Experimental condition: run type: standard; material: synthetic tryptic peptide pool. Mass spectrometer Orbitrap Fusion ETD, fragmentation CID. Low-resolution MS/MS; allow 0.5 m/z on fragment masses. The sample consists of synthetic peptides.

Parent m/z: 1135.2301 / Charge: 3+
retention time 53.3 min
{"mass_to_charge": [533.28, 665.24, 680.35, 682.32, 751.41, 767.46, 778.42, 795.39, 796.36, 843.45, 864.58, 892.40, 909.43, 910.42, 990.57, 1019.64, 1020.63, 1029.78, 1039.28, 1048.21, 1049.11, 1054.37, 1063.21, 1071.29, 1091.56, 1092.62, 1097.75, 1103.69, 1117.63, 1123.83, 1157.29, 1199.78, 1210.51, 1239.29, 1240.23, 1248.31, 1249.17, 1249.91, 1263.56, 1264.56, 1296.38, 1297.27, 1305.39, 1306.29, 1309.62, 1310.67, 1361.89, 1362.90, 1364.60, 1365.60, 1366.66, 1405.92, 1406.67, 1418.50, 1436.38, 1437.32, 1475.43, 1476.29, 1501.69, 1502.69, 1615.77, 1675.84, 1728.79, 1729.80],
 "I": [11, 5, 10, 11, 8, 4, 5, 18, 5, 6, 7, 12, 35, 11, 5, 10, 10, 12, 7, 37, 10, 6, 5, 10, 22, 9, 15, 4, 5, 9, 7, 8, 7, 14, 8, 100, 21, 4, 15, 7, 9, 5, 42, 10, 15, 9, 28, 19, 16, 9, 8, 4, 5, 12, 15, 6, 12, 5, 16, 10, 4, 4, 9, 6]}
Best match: MGEHNLLNPGFVGPLVNIHTGDTFYFPNFR
Assignment confidence: 0.99
Other candidates: n/a
Error: +2.3 ppm
Share of listed intensity explained: 81%
Cleavages seen: 20 of 29
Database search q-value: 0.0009
Order taken from the database: M1-E3, G10-F11, P14-V16, N17-I18, G21-D22, P27-F29
Fragment assignments: 533.28 [y4], 665.24 [b6-NH3], 680.35 [y5], 682.32 [b6], 751.41 [y12 2+], 767.46 [a7], 778.42 [b7-NH3], 795.39 [b7], 796.36 [b7 iso1], 843.45 [y6], 892.40 [b8-NH3], 909.43 [b8], 910.42 [b8 iso1], 990.57 [y7], 1019.64 [y17 2+], 1020.63 [b19 2+], 1029.78 [y27 3+], 1048.21 [y18 2+], 1071.29 [b20 2+], 1091.56 [y8], 1092.62 [y8 iso1], 1097.75 [y19 2+], 1157.29 [b22 2+], 1199.78 [y21 2+], 1210.51 [b11], 1239.29 [y22-H2O 2+], 1248.31 [y22 2+], 1263.56 [y10], 1264.56 [y10 iso1], 1296.38 [y23-H2O 2+], 1305.39 [y23 2+], 1309.62 [b12], 1310.67 [b12 iso1], 1361.89 [y24 2+], 1364.60 [y11], 1365.60 [y11 iso1], 1418.50 [y25 2+], 1436.38 [b26 2+], 1475.43 [y26 2+], 1501.69 [y12], 1502.69 [y12 iso1], 1615.77 [b29 2+], 1675.84 [b16], 1728.79 [y14], 1729.80 [y14 iso1]